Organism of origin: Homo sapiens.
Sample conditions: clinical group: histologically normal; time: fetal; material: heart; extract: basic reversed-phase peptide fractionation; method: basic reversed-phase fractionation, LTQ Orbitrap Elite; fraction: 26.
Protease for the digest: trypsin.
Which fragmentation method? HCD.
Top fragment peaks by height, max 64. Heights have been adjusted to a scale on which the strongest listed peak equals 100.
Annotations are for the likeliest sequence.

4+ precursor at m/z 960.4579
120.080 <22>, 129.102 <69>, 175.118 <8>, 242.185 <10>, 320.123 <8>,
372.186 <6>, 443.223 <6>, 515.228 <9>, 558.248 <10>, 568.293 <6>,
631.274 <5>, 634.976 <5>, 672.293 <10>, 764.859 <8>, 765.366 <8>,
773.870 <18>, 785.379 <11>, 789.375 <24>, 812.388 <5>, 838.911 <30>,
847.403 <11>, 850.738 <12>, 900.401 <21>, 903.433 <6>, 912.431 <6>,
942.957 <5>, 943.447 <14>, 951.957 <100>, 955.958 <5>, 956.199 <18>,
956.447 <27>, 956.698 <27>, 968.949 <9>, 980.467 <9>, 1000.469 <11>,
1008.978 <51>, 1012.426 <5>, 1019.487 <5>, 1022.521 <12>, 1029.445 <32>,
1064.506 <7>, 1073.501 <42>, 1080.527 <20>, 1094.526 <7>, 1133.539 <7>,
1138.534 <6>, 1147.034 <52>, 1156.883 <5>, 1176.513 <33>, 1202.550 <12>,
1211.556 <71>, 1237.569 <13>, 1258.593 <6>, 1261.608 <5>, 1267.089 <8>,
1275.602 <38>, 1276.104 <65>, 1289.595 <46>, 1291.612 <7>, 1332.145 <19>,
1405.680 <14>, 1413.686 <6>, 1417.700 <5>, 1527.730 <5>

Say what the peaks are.
175.118 [y1] | 568.293 [y4] | 1080.527 [y8] | 789.375 [y12^2+] | 838.911 [y13^2+] | 903.433 [y14^2+] | 951.957 [y15^2+] | 634.976 [y15^3+] | 1008.978 [y16^2+] | 1073.501 [y17^2+] | 1147.034 [y18^2+] | 1211.556 [y19^2+] | 1275.602 [y20^2+] | 850.738 [y20^3+] | 1332.145 [y21^2+] | 1405.680 [y22^2+] | 980.467 [y23^3+] | 1094.526 [y26^3+] | 1237.569 [y31^3+] | 372.186 [b4] | 443.223 [b5] | 558.248 [b6] | 672.293 [b7] | 785.379 [b8] | 900.401 [b9] | 1029.445 [b10] | 515.228 [b10^2+] | 1176.513 [b11] | 1289.595 [b12] | 1417.700 [b13] | 773.870 [b14^2+] | 847.403 [b15^2+] | 968.949 [b17^2+] | 942.957 [y15-H2O^2+] | 943.447 [y15-NH3^2+] | 1000.469 [y16-NH3^2+] | 1202.550 [y19-H2O^2+] | 1267.089 [y20-NH3^2+] | 1012.426 [b10-NH3] | 764.859 [b14-H2O^2+] | 1261.608 [a12] | 955.958 [precursor-H2O^4+] | 956.199 [precursor-NH3^4+] | 242.185 [internal LK] | 120.080 [immonium F] | 765.366 [b14-H2O^2+ iso1] | 956.447 [precursor-NH3^4+ iso1] | 956.698 [precursor-NH3^4+ iso2] | 1276.104 [y20^2+ iso1]

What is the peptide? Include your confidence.
KGGEADNLDEFLKEFENPEVPREDQQQQHQQR
ID confidence: 0.99